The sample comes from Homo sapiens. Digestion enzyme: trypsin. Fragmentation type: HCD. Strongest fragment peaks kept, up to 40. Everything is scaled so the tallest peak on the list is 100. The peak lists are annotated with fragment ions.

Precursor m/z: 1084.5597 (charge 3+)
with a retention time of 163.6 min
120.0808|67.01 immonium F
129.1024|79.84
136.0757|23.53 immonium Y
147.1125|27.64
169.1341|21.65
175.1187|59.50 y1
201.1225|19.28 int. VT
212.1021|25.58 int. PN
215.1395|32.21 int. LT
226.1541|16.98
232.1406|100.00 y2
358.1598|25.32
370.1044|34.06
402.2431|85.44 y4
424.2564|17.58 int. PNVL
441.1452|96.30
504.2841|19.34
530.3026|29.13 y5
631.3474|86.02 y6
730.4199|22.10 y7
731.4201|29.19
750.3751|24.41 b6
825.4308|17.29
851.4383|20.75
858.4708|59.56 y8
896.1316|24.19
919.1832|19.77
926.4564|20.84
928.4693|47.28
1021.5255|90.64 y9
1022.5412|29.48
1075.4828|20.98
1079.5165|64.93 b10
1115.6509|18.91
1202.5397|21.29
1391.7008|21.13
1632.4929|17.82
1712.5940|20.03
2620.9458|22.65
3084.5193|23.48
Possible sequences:
1) VM(ox)KEFVGGNTPNVLTLVDNWYQVTQGIGR [0.90]
Modified residues: oxidation on M2
Chemical formula: C145H227N39O44S
Theoretical neutral mass: 3250.6445 Da
Share of listed intensity explained: 54%
Bonds covered: 10 of 28
Precursor neutral mass: 3250.657 Da
Residues the ladder does not order: V1-V6, G7-T10, P11-W20, G26-I27